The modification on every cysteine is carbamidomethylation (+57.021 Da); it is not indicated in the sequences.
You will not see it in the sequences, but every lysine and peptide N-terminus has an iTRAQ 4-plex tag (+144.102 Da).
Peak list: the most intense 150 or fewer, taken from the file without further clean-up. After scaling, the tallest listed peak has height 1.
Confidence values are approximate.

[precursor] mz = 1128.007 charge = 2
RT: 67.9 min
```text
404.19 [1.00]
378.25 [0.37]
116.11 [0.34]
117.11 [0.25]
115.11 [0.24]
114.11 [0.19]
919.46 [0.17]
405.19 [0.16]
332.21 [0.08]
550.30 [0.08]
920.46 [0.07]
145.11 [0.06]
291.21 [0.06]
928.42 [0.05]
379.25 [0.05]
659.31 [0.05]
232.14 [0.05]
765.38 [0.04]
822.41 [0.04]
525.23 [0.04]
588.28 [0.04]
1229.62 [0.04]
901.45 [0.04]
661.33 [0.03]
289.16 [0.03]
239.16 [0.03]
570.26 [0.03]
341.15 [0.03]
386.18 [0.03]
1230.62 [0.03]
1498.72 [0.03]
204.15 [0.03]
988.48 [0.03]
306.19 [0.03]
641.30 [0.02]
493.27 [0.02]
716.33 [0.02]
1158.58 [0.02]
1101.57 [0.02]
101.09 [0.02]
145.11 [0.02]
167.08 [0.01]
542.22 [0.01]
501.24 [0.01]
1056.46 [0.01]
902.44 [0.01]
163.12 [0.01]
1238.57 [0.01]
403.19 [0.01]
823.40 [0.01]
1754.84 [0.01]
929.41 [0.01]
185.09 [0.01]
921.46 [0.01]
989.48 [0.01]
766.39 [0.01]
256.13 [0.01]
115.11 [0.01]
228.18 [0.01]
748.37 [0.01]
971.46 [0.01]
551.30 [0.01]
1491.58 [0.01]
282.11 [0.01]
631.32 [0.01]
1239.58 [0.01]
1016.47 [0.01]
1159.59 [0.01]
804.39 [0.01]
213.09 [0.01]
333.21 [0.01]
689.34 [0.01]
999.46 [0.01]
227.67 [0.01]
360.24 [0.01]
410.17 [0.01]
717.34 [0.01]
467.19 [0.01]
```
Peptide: SGDPSAGPDAGLS[+79.9663]PGSQGDSK, very strong, 99%
Molecular formula: C83[13C]6H144N25[15N]2O39P
Monoisotopic mass: 2253.9994 Da
Explained intensity: 93%
Bonds covered: 17 of 20
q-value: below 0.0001
Stretches of unproven order: P8-D9, L12-S13, S16-Q17
Fragment annotation:
ion	m/z
reporter ion	114.11
reporter ion	115.11
reporter ion	115.11
reporter ion	116.11
reporter ion	117.11
cleaved tag	145.11
int. PS-H2O	167.08
int. PS	185.09
a1	204.15
int. DP	213.09
b1	232.14
int. PSA	256.13
b2	289.16
y1	291.21
int. AGPD	341.15
y2-H2O	360.24
y2	378.25
y2 iso1	379.25
b3-H2O	386.18
b3	404.19
b3 iso1	405.19
y3	493.27
b4	501.24
int. PSAGPD	525.23
int. PGSQGD	542.22
y4	550.30
y4 iso1	551.30
b5-H2O	570.26
b5	588.28
a6	631.32
b6-H2O	641.30
b6	659.31
y5-NH3	661.33
b7	716.33
b7 iso1	717.34
y6	765.38
y6 iso1	766.39
y7-H2O	804.39
y7	822.41
y7 iso1	823.40
y8-H2O	901.45
y8-H2O iso1	902.44
y8	919.46
y8 iso1	920.46
y8 iso2	921.46
b9	928.42
b9 iso1	929.41
a10	971.46
y9-H3PO4	988.48
y9-H3PO4 iso1	989.48
b10	999.46
b11	1056.46
y10-H3PO4	1101.57
y11-H3PO4	1158.58
y11-H3PO4 iso1	1159.59
y12-H3PO4	1229.62
y12-H3PO4 iso1	1230.62
b13-H3PO4	1238.57
b13-H3PO4 iso1	1239.58
y15-H3PO4	1498.72

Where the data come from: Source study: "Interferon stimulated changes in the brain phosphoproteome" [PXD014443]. Source species: Mus musculus. The sample: material: primary astrocytes; extract: singly phosphorylated peptides; fraction: 2. enzyme=trypsin. Recorded on Q Exactive.